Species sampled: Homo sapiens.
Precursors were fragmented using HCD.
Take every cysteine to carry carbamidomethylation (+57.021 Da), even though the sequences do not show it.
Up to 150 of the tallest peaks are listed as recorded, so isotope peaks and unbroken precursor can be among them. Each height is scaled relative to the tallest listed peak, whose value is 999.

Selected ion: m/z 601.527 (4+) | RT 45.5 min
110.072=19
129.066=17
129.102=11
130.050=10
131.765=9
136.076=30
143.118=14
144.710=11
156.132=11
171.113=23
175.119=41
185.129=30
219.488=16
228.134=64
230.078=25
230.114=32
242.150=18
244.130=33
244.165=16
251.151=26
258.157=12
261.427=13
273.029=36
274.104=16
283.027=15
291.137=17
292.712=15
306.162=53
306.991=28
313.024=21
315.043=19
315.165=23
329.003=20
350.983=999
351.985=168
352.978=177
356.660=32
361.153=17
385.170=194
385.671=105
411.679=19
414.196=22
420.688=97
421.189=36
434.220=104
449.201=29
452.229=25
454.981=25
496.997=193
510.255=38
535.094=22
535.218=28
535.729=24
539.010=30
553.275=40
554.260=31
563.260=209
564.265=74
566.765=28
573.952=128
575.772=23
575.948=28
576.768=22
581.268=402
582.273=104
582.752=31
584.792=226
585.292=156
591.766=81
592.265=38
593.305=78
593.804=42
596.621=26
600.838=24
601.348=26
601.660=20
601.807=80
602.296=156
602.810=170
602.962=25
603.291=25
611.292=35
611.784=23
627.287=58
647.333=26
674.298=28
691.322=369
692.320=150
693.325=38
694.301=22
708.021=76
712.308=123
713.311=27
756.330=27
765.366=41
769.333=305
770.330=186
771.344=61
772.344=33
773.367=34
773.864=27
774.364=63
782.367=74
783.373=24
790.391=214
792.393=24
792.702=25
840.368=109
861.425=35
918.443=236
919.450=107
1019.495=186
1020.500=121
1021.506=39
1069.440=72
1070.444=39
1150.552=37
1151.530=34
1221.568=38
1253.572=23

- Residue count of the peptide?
  It has 24 residues.

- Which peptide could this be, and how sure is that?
  HIGSGEMGAGDGLAMTGAVQEQMR, 99%

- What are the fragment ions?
  b6 (581.268); y5 (691.322); b8 (769.333); y8 (918.443); y6 (790.391); y4 (563.260); b8^2 (385.170); y9 (1019.495); b8 isotope (770.330); y5 isotope (692.320); b7 (712.308); y9 isotope (1020.500); b9 (840.368); y8 isotope (919.450); b8^2 isotope (385.671); b6 isotope (582.273); y3 (434.220); b9^2 (420.688); b13^2 (591.766); y15^2 (782.367); y4 isotope (564.265); b12 (1069.440); int(VQ) (228.134); b14^2 (627.287); y2 (306.162); y1 (175.119); a6 (553.275); y9 2nd isotope (1021.506); b12 isotope (1070.444); b13^2 isotope (592.265); y5 2nd isotope (693.325); y9^2 (510.255); y11 (1221.568); y10 (1150.552); b9^2 isotope (421.189); y7 (861.425); y11^2 (611.292); y6-17 (773.367); b7^2 (356.660); int(TGA) (230.114); b13-18^2 (582.752); int(LA) (185.129); b10^2 (449.201); y10-18^2 (566.765); y5-17 (674.298); b12^2 (535.218); b7 isotope (713.311); b2 (251.151); b5 (452.229); int(GDG) (230.078); y10^2 (575.772); int(IG) (171.113); b14 (1253.572); int(IGSG) (315.165); b7-18 (694.301); H immonium (110.072); b9-18^2 (411.679); int(GLA) (242.150); int(AMTG) (361.153); b6^2 (291.137); int(GA) (129.066); int(SGE) (274.104); int(IG-28) (143.118)

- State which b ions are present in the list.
  b2, b5, b6, b7, b8, b9, b10, b12, b13 and b14.

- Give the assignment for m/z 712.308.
  The ion at m/z 712.308 is b7, corresponding to the first 7 residues (HIGSGEM), charge 1+.

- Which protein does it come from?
  CDC42 small effector protein 1 (CDC42SE1, Q9NRR8), residues 41 to 64.

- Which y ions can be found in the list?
  y1, y2, y3, y4, y5, y6, y7, y8, y9, y10, y11 and y15.